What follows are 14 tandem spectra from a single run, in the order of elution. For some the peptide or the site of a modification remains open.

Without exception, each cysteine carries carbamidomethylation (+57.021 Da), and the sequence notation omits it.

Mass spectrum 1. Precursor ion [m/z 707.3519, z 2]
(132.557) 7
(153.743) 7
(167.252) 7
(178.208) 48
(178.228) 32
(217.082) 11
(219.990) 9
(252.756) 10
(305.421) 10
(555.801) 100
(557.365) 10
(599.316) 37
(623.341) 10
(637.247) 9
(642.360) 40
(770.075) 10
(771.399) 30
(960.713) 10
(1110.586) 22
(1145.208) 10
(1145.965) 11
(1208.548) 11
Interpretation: SESPK[GG]EPEQLR (90%)
Bonds covered: 4 of 10
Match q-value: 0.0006
Stretches of unproven order: S1-E2, P4-K5, P7-R11
Ions assigned: 217.08 b2+; 555.80 y8++; 599.32 y9++; 642.36 y5+; 771.40 y6+; 1110.59 y8+

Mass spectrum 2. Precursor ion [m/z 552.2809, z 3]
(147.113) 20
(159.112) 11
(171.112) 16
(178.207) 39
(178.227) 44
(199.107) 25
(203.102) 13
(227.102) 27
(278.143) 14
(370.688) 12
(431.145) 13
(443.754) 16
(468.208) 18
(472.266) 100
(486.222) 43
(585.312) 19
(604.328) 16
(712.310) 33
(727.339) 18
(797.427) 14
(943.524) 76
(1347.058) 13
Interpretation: TPEASPEPK[GG]DQTLK (90%)
Bonds covered: 5 of 13
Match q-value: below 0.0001
Taxon: Homo sapiens
Stretches of unproven order: T1-P2, E3-S5, P6-E7, P8-K9, D10-L13
Ions assigned: 147.11 y1+; 171.11 a2+; 199.11 b2+; 227.10 PE internal; 468.21 b5-H2O+; 472.27 y7++; 486.22 b5+; 585.31 y9++; 604.33 y5+; 712.31 b7+; 943.52 y7+

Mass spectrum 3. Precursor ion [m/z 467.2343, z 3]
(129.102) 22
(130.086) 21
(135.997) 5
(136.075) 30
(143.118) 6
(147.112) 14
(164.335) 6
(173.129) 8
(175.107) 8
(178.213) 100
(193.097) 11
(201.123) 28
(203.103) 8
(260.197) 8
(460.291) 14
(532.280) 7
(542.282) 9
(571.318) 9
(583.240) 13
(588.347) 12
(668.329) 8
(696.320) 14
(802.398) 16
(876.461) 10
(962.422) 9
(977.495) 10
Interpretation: TTGYTNK[GG]EMLK (99%)
Bonds covered: 5 of 10
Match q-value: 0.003
Taxon: Homo sapiens
Stretches of unproven order: G3-Y4, N6-M9
Ions assigned: 129.10 y1-H2O+; 130.09 y1-NH3+; 136.08 immonium Y; 147.11 y1+; 175.11 a2+; 203.10 b2+; 260.20 y2+; 876.46 y6+; 977.50 y7+

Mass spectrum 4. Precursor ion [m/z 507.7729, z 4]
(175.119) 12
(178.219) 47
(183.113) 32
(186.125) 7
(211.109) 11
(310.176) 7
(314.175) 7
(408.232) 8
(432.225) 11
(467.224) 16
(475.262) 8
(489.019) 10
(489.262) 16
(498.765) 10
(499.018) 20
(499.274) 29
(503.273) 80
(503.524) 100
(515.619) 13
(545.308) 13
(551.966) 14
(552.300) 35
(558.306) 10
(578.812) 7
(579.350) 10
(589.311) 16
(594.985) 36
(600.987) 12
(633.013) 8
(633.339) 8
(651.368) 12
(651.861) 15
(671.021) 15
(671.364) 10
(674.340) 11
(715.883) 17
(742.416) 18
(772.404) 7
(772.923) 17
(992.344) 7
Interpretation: QVEQLEK[GG]EKKELQER (45%); alternatively QVEQLEKEKK[GG]ELQER (30%); alternatively QVEQLEKEK[GG]KELQER (20%)
These differ only in where the modification sits.
Taxon: Homo sapiens
Ions assigned for the first candidate: 175.12 y1+; 211.11 b2-NH3+; 432.23 y3+; 467.22 b4-H2O+; 503.27 precursor-H2O++++; 503.52 precursor-NH3++++; 545.31 y4+; 600.99 y13+++; 651.37 y9++; 674.34 y5+; 715.88 y10++

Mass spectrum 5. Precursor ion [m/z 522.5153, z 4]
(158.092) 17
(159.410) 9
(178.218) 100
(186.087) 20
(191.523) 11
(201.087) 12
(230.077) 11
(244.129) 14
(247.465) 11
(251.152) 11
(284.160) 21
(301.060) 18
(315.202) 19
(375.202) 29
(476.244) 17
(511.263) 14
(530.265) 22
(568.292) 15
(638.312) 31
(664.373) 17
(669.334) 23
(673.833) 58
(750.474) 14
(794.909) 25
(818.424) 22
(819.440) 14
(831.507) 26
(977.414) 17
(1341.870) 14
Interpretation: NAEAIK[GG]AGGQINHDLHER (90%)
Bonds covered: 5 of 17
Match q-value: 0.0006
Taxon: Homo sapiens
Stretches of unproven order: N1-A2, E3-I5, G8-H13, D14-R18
Ions assigned: 158.09 a2+; 186.09 b2+; 476.24 y16++++; 530.27 y13+++; 638.31 y11++; 669.33 y5+; 673.83 y12++; 794.91 y13++

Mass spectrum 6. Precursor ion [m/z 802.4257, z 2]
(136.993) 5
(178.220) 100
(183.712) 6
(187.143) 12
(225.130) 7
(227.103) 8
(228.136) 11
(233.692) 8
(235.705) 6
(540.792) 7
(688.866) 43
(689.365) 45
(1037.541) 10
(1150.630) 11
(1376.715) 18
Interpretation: INPELNQK[GG]GYSVK (80%); alternatively INPELNQKGYSVK[GG] (10%)
These differ only in where the modification sits.
Taxon: Homo sapiens
Ions assigned for the first candidate: 228.14 b2+; 688.87 y11++; 689.37 y11++ 13C; 1037.54 y8+; 1150.63 y9+; 1376.72 y11+

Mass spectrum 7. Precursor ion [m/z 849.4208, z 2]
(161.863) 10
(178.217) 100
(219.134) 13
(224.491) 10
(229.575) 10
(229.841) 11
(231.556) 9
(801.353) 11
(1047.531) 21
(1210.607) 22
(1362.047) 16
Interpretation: STGK[GG]YSLATEEIER (60%); alternatively another sequence or form (40%)
Ions assigned: 1047.53 y9+; 1210.61 y10+

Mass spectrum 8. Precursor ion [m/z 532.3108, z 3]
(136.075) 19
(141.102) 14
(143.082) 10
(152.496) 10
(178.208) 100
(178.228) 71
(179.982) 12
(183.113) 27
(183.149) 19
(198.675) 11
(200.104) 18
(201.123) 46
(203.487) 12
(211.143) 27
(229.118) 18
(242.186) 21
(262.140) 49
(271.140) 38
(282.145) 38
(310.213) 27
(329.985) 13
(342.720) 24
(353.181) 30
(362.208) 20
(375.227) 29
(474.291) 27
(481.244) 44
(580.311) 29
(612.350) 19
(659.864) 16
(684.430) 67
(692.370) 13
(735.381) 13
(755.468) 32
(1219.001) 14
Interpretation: EVAAQVK[GG]APLVLKD (90%)
Bonds covered: 6 of 13
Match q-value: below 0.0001
Taxon: Homo sapiens
Stretches of unproven order: E1-V2, A3-K7, P9-L10, K13-D14
Ions assigned: 143.08 AA internal; 183.15 PL-CO internal; 200.10 AQ internal; 201.12 a2+; 211.14 PL internal; 229.12 b2+; 242.19 LK internal; 262.14 y2+; 271.14 AAQ internal; 282.15 b3-H2O+; 310.21 PLV internal; 342.72 y6++; 353.18 b4-H2O+; 375.23 y3+; 474.29 y4+; 481.24 b5-H2O+; 580.31 b6-H2O+; 684.43 y6+; 755.47 y7+

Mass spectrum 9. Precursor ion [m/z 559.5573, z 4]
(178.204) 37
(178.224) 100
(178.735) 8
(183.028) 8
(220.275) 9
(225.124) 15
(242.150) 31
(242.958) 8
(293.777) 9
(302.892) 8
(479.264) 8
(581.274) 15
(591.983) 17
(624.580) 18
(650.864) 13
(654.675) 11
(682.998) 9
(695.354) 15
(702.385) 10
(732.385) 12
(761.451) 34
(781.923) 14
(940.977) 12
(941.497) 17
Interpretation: IQIPRPDDPSNQIK[GG]ITGTK (50%); alternatively IQIPRPDDPSNQIKITGTK[GG] (10%); alternatively another sequence or form (40%)
These differ only in where the modification sits.
Ions assigned for the first candidate: 225.12 b2-NH3+; 242.15 b2+; 650.86 y11++; 761.45 y6+; 940.98 y16++

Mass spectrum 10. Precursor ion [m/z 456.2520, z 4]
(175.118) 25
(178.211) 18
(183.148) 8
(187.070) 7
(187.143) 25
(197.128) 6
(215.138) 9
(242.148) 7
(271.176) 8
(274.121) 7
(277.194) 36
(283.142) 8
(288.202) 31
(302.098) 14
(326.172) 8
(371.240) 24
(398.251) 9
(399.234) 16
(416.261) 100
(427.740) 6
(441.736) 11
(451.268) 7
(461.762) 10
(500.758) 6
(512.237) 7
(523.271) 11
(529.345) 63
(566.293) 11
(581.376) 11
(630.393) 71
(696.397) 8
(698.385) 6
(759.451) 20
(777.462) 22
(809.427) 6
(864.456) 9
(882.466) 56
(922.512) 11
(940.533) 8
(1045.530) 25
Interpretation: KK[GG]PLDGEYFTLQIR (70%); alternatively K[GG]KPLDGEYFTLQIR (30%)
These differ only in where the modification sits.
Taxon: Homo sapiens
Ions assigned for the first candidate: 175.12 y1+; 187.07 GE internal; 187.14 TL-CO internal; 197.13 TL-H2O internal; 215.14 TL internal; 242.15 LQ internal; 271.18 y2-NH3+; 288.20 y2+; 302.10 DGE internal; 326.17 PLD internal; 371.24 b2+; 398.25 y3-H2O+; 399.23 y3-NH3+; 416.26 y3+; 441.74 b7++; 451.27 b3-NH3+; 461.76 y7-H2O++; 512.24 PLDGE internal; 523.27 b8++; 529.35 y4+; 581.38 b4+; 630.39 y5+; 696.40 b5+; 759.45 y6-H2O+; 777.46 y6+; 864.46 b7-H2O+; 882.47 b7+; 922.51 y7-H2O+; 1045.53 b8+

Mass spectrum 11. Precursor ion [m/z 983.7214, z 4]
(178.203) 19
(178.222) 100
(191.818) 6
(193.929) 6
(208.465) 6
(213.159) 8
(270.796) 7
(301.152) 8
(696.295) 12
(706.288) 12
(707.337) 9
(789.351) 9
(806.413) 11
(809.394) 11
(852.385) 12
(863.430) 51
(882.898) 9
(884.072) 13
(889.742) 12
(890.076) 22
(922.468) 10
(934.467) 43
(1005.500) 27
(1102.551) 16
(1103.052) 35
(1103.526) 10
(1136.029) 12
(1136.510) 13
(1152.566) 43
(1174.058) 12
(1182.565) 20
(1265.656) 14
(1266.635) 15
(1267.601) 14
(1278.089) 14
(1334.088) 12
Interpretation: SPNCQGLMHLQGK[GG]PVCSFDPEGLIFAAGVNSEMVK (60%); alternatively another sequence or form (40%)
Ions assigned: 301.15 VNS internal; 706.29 PVCSFD internal; 707.34 y6+; 806.41 y7+; 863.43 y8+; 889.74 b23+++; 890.08 b23+++ 13C; 934.47 y9+; 1005.50 y10+; 1136.03 b19++; 1152.57 y11+; 1265.66 y12+; 1334.09 b23++

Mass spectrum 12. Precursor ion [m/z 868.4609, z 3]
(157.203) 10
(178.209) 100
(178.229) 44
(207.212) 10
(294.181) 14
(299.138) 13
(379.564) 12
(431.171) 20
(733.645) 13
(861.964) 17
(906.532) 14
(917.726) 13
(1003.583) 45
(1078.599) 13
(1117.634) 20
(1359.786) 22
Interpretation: ACQALGAMLSK[GG]GALNPADITVLFK (60%); alternatively another sequence or form (40%)
Ions assigned: 294.18 y2+; 431.17 b4+; 906.53 y8+; 1003.58 y9+; 1078.60 y20-NH3++; 1117.63 y10+

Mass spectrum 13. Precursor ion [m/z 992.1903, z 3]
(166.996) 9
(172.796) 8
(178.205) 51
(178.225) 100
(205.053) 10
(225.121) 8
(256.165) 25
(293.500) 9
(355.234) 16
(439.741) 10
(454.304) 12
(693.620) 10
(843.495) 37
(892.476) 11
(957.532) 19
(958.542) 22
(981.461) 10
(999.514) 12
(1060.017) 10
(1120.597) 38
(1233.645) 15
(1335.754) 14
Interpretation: AALVVLENYYK[GG]DFTIYNPNLLTASK (90%)
Bonds covered: 6 of 24
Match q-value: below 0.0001
Taxon: Homo sapiens
Stretches of unproven order: A1-L3, L6-I15, P18-K25
Ions assigned: 256.17 b3+; 355.23 b4+; 454.30 b5+; 843.50 y8+; 957.53 y9+; 958.54 y9+ 13C; 1120.60 y10+

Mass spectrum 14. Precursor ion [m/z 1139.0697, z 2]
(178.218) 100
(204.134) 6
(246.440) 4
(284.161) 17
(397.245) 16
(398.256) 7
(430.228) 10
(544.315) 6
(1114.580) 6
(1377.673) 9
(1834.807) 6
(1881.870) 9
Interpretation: [Acetyl]-AGILFEDIFDVK[GG]DIDPEGK (90%)
Bonds covered: 6 of 18
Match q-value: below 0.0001
Taxon: Homo sapiens
Stretches of unproven order: A1-I3, E6-D10, V11-D15, P16-E17, G18-K19
Ions assigned: 204.13 y2+; 284.16 b3+; 397.25 b4+; 430.23 y4+; 544.32 b5+; 1114.58 y9+

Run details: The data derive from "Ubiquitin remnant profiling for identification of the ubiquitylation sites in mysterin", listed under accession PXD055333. Taxon: Homo sapiens. The sample: strain: HEK293T; material: cells; genotype: mysterin wild type overexpression; extract: K-ε-GG ubiquitin remnant peptide enrichment. Protease for the digest: trypsin. The fragmentation method was HCD, and the measurements were made on Orbitrap Fusion Lumos.